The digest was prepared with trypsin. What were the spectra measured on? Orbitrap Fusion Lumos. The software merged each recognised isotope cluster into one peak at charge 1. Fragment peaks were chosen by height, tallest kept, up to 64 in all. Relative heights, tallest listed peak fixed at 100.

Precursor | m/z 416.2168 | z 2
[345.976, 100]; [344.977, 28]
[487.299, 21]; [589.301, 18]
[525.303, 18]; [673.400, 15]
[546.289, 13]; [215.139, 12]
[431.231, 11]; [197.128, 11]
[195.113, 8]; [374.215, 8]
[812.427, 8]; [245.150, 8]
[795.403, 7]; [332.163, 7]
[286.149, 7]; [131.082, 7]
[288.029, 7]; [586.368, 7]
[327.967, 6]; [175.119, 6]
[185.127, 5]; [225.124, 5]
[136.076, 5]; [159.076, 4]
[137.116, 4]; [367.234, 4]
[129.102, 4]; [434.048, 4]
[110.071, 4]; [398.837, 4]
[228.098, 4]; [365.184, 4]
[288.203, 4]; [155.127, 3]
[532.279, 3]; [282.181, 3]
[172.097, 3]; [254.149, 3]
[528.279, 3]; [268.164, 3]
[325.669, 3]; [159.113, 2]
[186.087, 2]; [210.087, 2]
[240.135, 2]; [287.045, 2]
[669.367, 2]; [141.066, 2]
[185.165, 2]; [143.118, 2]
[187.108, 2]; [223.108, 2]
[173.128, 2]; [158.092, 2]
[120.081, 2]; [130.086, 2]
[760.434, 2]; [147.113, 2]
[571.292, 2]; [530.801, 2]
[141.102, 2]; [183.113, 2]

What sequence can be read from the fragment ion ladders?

Precursor m/z 416.2168, charge 2+, neutral mass 830.419 Da.

Reading the y ions from the C-terminus, with water plus a proton (19.018) as the start:
y1 185.127: +166.109 = R(+10.01)
y2 332.163: +147.036 = M(+15.99)
y3 431.231: +99.068 = V
y4 532.279: +101.048 = T
y5 589.301: +57.022 = G
Interval from the last y ion to the full peptide (MH+): 242.13 = a gap consistent with E + L/I, or K + N

That gives [242.13]GTVM(ox)R(+10); these steps do not settle the rest.

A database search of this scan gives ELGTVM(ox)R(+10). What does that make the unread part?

Gap 242.13 -> EL (242.127)
The peptide's calculated mass is 830.420 Da.

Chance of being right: 0.99
Peak annotations:
mz,ion
185.13,y1+
215.14,a2+
225.12,b2-H2O+
268.16,y2-CH4SO+
286.15,y5-H2O++
332.16,y2+
367.23,y3-CH4SO+
431.23,y3+
525.30,y5-CH4SO+
532.28,y4+
571.29,y5-H2O+
589.30,y5+